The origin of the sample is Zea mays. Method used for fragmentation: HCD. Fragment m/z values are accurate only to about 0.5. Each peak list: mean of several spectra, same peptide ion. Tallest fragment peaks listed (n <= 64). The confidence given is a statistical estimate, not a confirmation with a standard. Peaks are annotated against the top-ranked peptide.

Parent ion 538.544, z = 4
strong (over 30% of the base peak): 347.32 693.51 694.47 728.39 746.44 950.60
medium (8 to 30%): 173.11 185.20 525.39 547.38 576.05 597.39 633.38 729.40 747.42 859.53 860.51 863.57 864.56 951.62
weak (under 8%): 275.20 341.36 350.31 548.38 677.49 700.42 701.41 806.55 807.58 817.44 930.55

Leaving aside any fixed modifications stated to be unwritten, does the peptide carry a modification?
Negative.

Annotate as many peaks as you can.
y2 = 275.20, y6 2+ = 347.32, y4 = 525.39, y11 2+ = 576.05, b6 = 633.38, y6 = 693.51, y6 13C = 694.47, b7-H2O = 728.39, b7-H2O 13C = 729.40, b7 = 746.44, b7 13C = 747.42, y7 = 806.55, y7 13C = 807.58, b8 = 859.53, b8 13C = 860.51, y8 = 863.57, y8 13C = 864.56, b9 = 930.55, y9 = 950.60, y9 13C = 951.62

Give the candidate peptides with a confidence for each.
SYHGSTLIAASLSGLPALHQK (prob. 99%)